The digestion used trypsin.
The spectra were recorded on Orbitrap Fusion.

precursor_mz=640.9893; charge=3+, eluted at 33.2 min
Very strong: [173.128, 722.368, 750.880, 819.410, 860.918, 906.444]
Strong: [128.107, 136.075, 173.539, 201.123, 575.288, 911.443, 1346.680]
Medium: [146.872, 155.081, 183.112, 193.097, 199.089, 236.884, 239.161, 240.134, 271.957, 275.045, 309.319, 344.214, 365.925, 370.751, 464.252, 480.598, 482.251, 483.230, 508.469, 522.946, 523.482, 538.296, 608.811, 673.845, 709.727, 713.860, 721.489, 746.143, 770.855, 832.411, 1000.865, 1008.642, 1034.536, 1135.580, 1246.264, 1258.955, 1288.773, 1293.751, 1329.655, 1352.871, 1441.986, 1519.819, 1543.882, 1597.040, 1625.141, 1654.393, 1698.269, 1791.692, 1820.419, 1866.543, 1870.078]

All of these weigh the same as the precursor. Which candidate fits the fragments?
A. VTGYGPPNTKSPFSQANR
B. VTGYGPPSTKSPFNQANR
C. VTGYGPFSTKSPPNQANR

A = VTGYGPPNTKSPFSQANR. Number of matched b and y ions: 13 for A, 9 for B and 9 for C.

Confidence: 99%
Fragment assignments: 136.075 Imm-Y, 155.081 internal GP, 173.128 a2, 183.112 b2-H2O, 201.123 b2, 240.134 b3-H2O, 538.296 internal PPNTK, 575.288 b6, 673.845 b13++, 713.860 y13-NH3++, 722.368 y6, 750.880 y14++, 819.410 y7, 832.411 y15++, 860.918 y16++, 906.444 y8, 911.443 y17++, 1034.536 y9, 1135.580 y10, 1329.655 b13-NH3, 1346.680 b13